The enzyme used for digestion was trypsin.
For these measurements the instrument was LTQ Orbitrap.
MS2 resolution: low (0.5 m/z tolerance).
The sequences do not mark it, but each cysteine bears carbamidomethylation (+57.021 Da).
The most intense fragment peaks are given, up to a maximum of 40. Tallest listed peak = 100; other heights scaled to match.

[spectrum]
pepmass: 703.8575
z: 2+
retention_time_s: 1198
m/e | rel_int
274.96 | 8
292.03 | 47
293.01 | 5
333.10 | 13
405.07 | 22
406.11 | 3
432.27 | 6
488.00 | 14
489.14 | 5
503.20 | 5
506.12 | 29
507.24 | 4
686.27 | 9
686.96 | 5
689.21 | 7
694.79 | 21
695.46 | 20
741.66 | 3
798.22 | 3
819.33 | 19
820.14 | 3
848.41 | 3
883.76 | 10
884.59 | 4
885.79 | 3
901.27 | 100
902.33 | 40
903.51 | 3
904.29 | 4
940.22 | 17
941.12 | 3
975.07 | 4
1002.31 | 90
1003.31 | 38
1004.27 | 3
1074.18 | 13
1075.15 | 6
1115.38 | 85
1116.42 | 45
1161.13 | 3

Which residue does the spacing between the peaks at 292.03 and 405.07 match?
The spacing comes out at 113.04. That corresponds to leucine or isoleucine (L/I), residue mass 113.08.

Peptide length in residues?
12 amino acid residues.

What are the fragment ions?
901.27 = y8, 1002.31 = y9, 1115.38 = y10, 292.03 = b2, 1116.42 = y10 iso1, 902.33 = y8 iso1, 1003.31 = y9 iso1, 506.12 = b4, 405.07 = b3, 694.79 = parent-H2O++, 488.00 = b4-H2O, 333.10 = y3, 274.96 = b2-NH3, 689.21 = y6, 432.27 = y4, 503.20 = y5, 507.24 = b4 iso1, 904.29 = b7, 406.11 = b3 iso1

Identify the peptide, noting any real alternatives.
YQITPDWAVSAR
Estimated probability: 99%

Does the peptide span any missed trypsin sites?
None present.